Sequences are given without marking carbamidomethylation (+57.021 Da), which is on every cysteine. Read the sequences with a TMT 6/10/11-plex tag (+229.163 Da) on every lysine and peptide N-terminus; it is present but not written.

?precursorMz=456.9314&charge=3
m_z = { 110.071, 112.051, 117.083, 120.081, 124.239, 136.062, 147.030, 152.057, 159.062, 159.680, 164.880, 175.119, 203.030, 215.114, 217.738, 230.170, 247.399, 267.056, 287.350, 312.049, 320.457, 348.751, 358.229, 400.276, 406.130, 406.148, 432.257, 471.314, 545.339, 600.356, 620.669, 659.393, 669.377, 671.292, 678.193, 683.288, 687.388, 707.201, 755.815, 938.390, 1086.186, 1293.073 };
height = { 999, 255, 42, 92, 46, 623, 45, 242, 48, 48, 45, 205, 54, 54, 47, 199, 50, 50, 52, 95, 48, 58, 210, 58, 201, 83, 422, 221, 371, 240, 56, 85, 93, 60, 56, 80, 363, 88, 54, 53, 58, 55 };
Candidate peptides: {"QLESHLSLGR": "99%"}
Calculated mass: 1367.7724 Da | Bond coverage: 7 of 9 | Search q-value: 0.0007 | Protein match: Peroxisomal membrane protein 11B (PEX11B, O96011) | Residues: 47-56 | Protein's organism: Homo sapiens | Measured neutral mass: 1367.772 Da
Fragment matches: {"y1": 175.119, "y4": 432.257, "y5": 545.339, "b1": 358.229, "b2": 471.314, "b3": 600.356, "b4": 687.388, "y2-NH3": 215.114, "b4-H2O": 669.377, "a4": 659.393, "immonium H": 110.071, "tag ion": 230.170}

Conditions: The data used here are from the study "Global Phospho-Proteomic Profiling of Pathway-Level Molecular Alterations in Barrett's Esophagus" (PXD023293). Organism(s): Homo sapiens. Sample details: material: esophageal biopsy; multiplexed: Barrett's esophagus, paired adjacent normal and non-Barrett's control biopsies. Enzyme used for proteolysis: trypsin. Source instrument: Q Exactive HF-X. The software merged each recognised isotope cluster into one peak at charge 1.